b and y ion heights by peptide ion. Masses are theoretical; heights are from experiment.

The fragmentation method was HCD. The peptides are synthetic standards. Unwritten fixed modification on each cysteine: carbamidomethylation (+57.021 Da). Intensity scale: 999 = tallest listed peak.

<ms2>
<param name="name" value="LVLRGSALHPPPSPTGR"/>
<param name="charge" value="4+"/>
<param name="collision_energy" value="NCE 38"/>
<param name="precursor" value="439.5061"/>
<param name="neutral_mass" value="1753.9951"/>
<mass_to_charge>175.1190 213.1598 215.6241 232.1404 259.1401 307.6665 333.1881 348.8819 356.1928 404.7192 430.2408 474.2929 482.3449 517.2729 522.8193 614.3256 637.3360 697.4355 711.3784 808.4312 810.5196 947.5785</mass_to_charge>
<y>350 80 190 180 20 150 559 20 689 170 999 490 20 260 150 859 20 599 549 270 809 320</y>
<label>"y1" "b2" "y4 2+" "y2" "y5 2+" "y6 2+" "y3" "b10 3+" "y7 2+" "y8 2+" "y4" "b9 2+" "b4" "y5" "b10 2+" "y6" "y13 2+" "b7" "y7" "y8" "b8" "b9"</label>
</ms2>

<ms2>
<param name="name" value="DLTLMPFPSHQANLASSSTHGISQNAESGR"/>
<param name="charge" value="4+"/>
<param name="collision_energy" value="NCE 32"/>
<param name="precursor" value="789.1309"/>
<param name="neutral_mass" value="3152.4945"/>
<mass_to_charge>175.1190 229.1183 232.1404 319.1725 330.1660 443.2500 448.2150 519.2521 574.2905 578.2787 628.8026 633.2951 634.3106 672.3185 715.8346 718.0090 747.0197 759.3506 761.3536 779.3707 794.8691 828.3934 848.3857 851.4112 860.7444 904.4246 908.4326 943.9512 961.4697 999.9831 1002.4965 1007.9805 1018.4912 1076.5099 1120.0260 1155.5502 1168.5524 1242.0865 1256.5978 1290.6129 1343.6299 1430.6619 1517.6938 1588.7310</mass_to_charge>
<y>69 390 11 161 723 195 57 69 57 310 46 115 57 34 80 207 57 138 103 999 161 195 539 57 425 161 115 241 195 138 80 172 666 126 80 195 448 57 57 69 34 34 69 57</y>
<label>"y1" "b2" "y2" "y3" "b3" "b4" "y4" "y5" "b5" "y11 2+" "y12 2+" "y6" "b11 2+" "y13 2+" "y14 2+" "y21 3+" "y22 3+" "y15 2+" "y7" "y23 3+" "y16 2+" "y24 3+" "y8" "y17 2+" "y25 3+" "y26 3+" "y18 2+" "y19 2+" "y9" "b19 2+" "b9" "y20 2+" "y10" "y21 2+" "y22 2+" "y11" "y23 2+" "y24 2+" "y12" "y25 2+" "y13" "y14" "y15" "y16"</label>
</ms2>

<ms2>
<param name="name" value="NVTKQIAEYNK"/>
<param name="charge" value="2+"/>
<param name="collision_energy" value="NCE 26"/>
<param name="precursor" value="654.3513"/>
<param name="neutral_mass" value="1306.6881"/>
<mass_to_charge>214.1186 261.1557 424.2191 547.7957 553.2617 597.3299 624.2988 684.4039 737.3828 865.4414 884.4836 993.5364 1094.5841</mass_to_charge>
<y>500 333 333 999 166 166 333 166 333 500 333 333 833</y>
<label>"b2" "y2" "y3" "y9 2+" "y4" "y10 2+" "y5" "b6" "y6" "y7" "b8" "y8" "y9"</label>
</ms2>